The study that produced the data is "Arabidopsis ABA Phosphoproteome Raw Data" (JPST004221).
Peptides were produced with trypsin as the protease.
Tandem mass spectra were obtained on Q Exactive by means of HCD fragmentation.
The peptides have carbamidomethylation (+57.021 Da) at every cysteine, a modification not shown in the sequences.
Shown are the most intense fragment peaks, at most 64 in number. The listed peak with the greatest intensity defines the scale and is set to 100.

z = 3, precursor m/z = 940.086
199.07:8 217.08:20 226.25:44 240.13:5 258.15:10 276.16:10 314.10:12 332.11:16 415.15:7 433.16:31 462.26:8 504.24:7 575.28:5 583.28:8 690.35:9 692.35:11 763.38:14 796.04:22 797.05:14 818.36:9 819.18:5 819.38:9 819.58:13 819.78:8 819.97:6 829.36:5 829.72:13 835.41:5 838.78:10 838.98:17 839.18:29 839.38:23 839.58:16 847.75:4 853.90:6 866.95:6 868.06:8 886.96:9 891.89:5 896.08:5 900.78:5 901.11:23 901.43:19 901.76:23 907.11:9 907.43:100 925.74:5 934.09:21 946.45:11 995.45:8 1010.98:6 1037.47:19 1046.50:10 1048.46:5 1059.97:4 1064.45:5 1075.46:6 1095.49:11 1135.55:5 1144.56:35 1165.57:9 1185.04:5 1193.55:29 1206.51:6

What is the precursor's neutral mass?
2817.236 Da, which is the difference m/z − 1.00728 multiplied by 3.

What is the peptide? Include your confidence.
DTDTPVAEGKS[Phospho]EETLKETDTESVEK
Estimated probability: 0.95
Competing matches: DTDTPVAEGKSEET[Phospho]LKETDTESVEK (confidence 0.05)

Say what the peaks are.
m/z 199.07: b2-H2O+
m/z 217.08: b2+
m/z 258.15: y2-H2O+
m/z 276.16: y2+
m/z 314.10: b3-H2O+
m/z 332.11: b3+
m/z 415.15: b4-H2O+
m/z 433.16: b4+
m/z 462.26: y4+
m/z 583.28: y10++
m/z 690.35: y12++
m/z 692.35: y6+
m/z 829.36: b8+
m/z 829.72: y22+++
m/z 853.90: y15-H3PO4++
m/z 868.06: y23+++
m/z 907.43: p-H3PO4+++
m/z 934.09: p-H2O+++
m/z 946.45: y17-H3PO4++
m/z 995.45: y17++
m/z 1010.98: y18-H3PO4++
m/z 1037.47: y9+
m/z 1046.50: y19-H3PO4++
m/z 1059.97: y18++
m/z 1095.49: y19++
m/z 1144.56: y21-H3PO4++
m/z 1185.04: y21-NH3++
m/z 1193.55: y21++